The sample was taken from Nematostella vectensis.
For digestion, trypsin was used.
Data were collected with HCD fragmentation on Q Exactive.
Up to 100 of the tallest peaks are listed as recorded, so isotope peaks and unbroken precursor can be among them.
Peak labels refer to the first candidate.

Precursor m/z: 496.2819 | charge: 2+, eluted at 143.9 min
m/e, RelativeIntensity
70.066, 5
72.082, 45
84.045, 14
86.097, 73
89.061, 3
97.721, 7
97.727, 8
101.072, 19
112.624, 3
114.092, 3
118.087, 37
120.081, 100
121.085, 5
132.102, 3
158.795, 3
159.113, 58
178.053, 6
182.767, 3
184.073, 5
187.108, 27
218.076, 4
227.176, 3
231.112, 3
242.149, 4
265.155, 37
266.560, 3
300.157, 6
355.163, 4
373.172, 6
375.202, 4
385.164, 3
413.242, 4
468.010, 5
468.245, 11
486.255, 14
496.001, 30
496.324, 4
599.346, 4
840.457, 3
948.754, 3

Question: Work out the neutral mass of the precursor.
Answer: Evaluating 2 × (m/z − 1.00728) gives 990.549 Da.

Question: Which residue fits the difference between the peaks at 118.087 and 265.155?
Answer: A residue mass of 147.068, that of phenylalanine (F), matches the observed gap of 147.068.

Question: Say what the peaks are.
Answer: y1 118.087, y2 265.155, b2 187.108, b4 373.172, b5 486.255, b6 599.346, y3-H2O 375.202, b4-H2O 355.163, b5-H2O 468.245, a2 159.113, int(LI) 227.176, int(IQ) 242.149, int(ADL) 300.157, int(ADLI) 413.242, immonium V 72.082, immonium Q-NH3 84.045, immonium L/I 86.097, immonium Q 101.072, immonium F 120.081, immonium F isotope 121.085

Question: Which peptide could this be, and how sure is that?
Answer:
1. SVADLIQFV (99%)